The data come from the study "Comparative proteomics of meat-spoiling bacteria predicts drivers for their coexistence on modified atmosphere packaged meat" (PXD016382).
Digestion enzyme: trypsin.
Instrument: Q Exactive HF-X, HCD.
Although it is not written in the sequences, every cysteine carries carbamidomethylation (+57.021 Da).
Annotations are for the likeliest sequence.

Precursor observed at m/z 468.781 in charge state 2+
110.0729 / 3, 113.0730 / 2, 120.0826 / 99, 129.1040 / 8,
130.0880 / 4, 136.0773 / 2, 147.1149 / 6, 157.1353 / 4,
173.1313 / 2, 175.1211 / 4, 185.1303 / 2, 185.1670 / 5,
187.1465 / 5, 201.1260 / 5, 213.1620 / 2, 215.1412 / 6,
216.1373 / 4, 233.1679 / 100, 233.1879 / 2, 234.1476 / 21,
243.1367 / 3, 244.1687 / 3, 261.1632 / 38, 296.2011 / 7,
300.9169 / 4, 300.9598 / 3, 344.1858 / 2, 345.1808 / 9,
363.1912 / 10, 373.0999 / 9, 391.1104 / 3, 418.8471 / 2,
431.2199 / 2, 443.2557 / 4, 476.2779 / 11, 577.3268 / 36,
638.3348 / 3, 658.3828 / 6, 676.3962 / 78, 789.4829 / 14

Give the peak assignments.
- 147.1149: y(1) +K
- 234.1476: y(2) +S
- 363.1912: y(3) +E
- 476.2779: y(4) +L
- 577.3268: y(5) +T
- 676.3962: y(6) +V
- 789.4829: y(7) +L
- 261.1632: b(2) +FL
- 129.1040: y(1)-18
- 130.0880: y(1)-17
- 216.1373: y(2)-18
- 345.1808: y(3)-18
- 658.3828: y(6)-18
- 233.1679: a(2)
- 173.1313: internal-VT-28
- 185.1670: internal-LV-28
- 187.1465: internal-TL-28
- 201.1260: internal-VT
- 213.1620: internal-LV
- 215.1412: internal-TL
- 243.1367: internal-LE
- 344.1858: internal-TLE
- 431.2199: internal-TLES
- 443.2557: internal-VTLE
- 120.0826: imm F

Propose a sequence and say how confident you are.
FLVTLESK, 99%

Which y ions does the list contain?
y1, y2, y3, y4, y5, y6 and y7.

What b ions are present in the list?
b2.

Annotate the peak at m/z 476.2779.
m/z 476.2779 is due to y(4), that is, the last 4 residues (LESK), charge 1+.